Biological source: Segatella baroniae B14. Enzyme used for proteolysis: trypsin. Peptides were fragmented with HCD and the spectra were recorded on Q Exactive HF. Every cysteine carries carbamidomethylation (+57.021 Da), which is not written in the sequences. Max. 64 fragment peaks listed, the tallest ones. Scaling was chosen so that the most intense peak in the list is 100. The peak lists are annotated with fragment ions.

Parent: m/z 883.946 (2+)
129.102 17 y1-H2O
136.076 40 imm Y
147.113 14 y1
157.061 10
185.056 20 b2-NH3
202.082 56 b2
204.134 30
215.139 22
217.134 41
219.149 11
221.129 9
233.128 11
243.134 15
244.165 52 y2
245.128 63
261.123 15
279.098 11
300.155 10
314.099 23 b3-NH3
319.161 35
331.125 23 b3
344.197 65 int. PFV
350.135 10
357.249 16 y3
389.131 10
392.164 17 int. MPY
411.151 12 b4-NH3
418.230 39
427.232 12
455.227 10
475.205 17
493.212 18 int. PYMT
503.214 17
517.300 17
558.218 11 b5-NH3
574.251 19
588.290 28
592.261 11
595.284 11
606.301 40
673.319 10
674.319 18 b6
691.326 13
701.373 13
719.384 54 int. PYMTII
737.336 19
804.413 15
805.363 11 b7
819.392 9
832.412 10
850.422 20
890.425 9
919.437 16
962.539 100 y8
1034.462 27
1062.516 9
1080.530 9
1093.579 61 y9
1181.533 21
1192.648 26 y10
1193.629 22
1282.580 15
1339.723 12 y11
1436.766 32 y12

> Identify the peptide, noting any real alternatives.
SNEPFVMPYMTIIPK 99%
Another precursor seems to contribute: ELYDAVQAAGANVLEGVSADDYTFDDSEAVVDGK [z=4] - y2 204.134, b2 243.134, y3 319.161, y4 418.230, y5 517.300, b5 592.261, b6 691.326, y8 804.413, b7 819.392, b8 890.425, y9 919.437, y10 1034.462, y11 1181.533, y12 1282.580